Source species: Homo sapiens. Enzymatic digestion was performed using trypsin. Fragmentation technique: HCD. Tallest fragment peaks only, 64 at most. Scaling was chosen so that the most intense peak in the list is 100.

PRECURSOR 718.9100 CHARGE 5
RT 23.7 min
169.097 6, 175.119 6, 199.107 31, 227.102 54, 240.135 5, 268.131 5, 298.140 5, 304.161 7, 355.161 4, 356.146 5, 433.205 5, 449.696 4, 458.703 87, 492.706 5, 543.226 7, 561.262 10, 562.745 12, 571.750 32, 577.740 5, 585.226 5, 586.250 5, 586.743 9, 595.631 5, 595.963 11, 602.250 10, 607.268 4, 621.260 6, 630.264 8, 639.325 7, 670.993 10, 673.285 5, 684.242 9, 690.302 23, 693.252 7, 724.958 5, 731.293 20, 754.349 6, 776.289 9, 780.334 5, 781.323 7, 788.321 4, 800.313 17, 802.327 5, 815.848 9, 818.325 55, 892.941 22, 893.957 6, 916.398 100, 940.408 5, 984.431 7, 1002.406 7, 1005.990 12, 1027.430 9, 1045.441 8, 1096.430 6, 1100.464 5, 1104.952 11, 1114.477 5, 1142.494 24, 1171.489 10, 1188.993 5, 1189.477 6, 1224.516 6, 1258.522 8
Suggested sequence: QRSDDESPSTSSGSSDADQRDPAAPEPEEQEER with an M+1 precursor (prob. 0.90)
Modified residues: none | Chemical formula: C139H217N45O67 | Matched intensity: 76% | Protein match: Ubiquitin-conjugating enzyme E2 E3 (UBE2E3, Q969T4)
Ions assigned:
y1 175.119
y2 304.161
y3 433.205
y4 561.262
y5 690.302
y7 916.398
y7++ 458.703
y8 1045.441
y9 1142.494
y9++ 571.750
y10++ 607.268
b5 602.250
b6 731.293
b7 818.325
b9 1002.406
b21++ 1104.952
b23++ 1188.993
b24++ 1224.516
y5-NH3 673.285
y6-NH3 802.327
y7-H2O++ 449.696
y8-H2O 1027.430
y9-H2O++ 562.745
b5-NH3 585.226
b7-H2O 800.313
b9-H2O++ 492.706
b10-H2O++ 543.226
b11-H2O++ 586.743
b12-H2O++ 630.264
b21-NH3++ 1096.430
internal-PA 169.097
internal-PE-CO 199.107
internal-PE 227.102
internal-PAA 240.135
internal-APE 298.140
internal-DPAA 355.161
internal-EPE 356.146